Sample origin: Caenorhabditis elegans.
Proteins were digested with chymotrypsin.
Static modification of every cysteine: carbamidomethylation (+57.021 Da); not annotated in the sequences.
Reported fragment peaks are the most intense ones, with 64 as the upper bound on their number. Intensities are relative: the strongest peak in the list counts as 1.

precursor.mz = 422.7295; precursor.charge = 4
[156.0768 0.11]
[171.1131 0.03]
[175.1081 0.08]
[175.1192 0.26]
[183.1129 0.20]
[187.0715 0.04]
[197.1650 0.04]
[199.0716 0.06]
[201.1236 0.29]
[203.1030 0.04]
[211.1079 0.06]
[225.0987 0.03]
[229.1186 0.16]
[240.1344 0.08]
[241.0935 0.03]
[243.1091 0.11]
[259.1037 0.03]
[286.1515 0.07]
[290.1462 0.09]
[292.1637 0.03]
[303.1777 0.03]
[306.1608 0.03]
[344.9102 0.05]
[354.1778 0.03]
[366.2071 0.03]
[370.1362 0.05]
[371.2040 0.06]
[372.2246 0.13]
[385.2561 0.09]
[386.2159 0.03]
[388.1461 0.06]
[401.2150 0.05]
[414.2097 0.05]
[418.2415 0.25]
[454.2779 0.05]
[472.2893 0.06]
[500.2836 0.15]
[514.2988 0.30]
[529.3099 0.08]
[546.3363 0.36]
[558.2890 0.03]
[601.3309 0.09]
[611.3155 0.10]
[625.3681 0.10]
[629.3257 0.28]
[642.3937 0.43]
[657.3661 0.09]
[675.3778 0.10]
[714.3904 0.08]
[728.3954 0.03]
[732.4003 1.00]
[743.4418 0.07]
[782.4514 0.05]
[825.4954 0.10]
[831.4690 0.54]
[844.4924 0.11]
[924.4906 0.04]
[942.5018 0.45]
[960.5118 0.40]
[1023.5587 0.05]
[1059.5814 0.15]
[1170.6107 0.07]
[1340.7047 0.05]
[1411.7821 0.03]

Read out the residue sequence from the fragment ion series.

Precursor: m/z 422.7295; charge: 4+; neutral mass: 1686.889 Da.

The y series goes from the C-terminus, and its starting value is water plus a proton (19.018):
y1 175.1192: +156.1014 = R
y2 290.1462: +115.0270 = D
y3 418.2415: +128.0953 = K
y4 546.3363: +128.0948 = K
y5 675.3778: +129.0415 = E
y6 732.4003: +57.0225 = G
y7 831.4690: +99.0687 = V
y8 960.5118: +129.0428 = E
y9 1059.5814: +99.0696 = V
Whole peptide (MH+) minus the last y ion: 628.31 = a stretch that the mass alone does not identify

b fragments, read from the N-terminus, starting with one proton (1.007):
b ion 500.2836: +499.2763 = a stretch that the mass alone does not identify
b ion 629.3257: +129.0421 = E
b ion 728.3954: +99.0697 = V

These singly charged ions give only part of the sequence: {499.2763}EVEVGEKKDR.

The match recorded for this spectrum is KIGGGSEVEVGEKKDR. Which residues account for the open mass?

499.2763 = KIGGGS (calculated 499.275)
Peptide mass: 1686.890 Da (calculated).

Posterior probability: 0.99
Annotated peaks:
  171.11 int. IG
  175.12 y1
  187.07 int. GE
  201.12 int. EV-CO
  211.11 int. EV-H2O
  229.12 int. EV
  259.10 int. GGGS
  290.15 y2
  306.16 b7-H2O²⁺
  372.22 int. KKD
  401.22 y3-NH3
  418.24 y3
  472.29 a6
  500.28 b6
  529.31 y4-NH3
  546.34 y4
  601.33 a7
  611.32 b7-H2O
  629.33 b7
  657.37 y5-H2O
  675.38 y5
  714.39 y6-H2O
  728.40 b8
  732.40 y6
  831.47 y7
  942.50 y8-H2O
  960.51 y8
  1059.58 y9
  1170.61 y10-H2O